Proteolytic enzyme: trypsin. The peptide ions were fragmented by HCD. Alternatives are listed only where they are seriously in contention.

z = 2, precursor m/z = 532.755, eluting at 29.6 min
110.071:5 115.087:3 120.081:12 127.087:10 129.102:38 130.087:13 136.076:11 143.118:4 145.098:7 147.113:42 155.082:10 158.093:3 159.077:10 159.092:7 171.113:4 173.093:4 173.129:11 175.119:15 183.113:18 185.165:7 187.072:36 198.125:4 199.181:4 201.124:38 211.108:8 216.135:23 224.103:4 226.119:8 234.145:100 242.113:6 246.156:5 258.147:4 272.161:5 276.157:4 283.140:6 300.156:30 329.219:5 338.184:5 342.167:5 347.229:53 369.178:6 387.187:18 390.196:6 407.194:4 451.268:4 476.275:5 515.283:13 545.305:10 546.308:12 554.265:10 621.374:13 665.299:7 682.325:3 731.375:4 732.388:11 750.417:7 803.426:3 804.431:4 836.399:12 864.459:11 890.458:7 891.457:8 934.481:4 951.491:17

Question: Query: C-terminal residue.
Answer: Lysine, i.e. K.

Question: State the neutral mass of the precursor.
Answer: 1063.495 Da, the result of (m/z minus 1.00728) times 2.

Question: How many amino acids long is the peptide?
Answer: The peptide is 9 residues long.

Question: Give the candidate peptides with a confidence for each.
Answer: EVGPQFMEK
Conf.: 99%

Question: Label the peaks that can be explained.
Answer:
mz,ion
147.113,y1+
201.124,a2+
129.102,y1-H2O+
130.087,y1-NH3+
836.399,y7+
120.081,imm. F
554.265,y4+
211.108,b2-H2O+
665.299,y5-NH3+
283.140,internal GPQ
390.196,y6++
407.194,y3+
258.147,a3+
276.157,y2+
682.325,y5+
Likely also present: LSNEGLIYR, 2+, precursor 532.79. Ions: y1+ 175.119, y2+ 338.184, y3+ 451.268, y5+ 621.374, y6+ 750.417, y7+ 864.459, b8+ 890.458, y8+ 951.491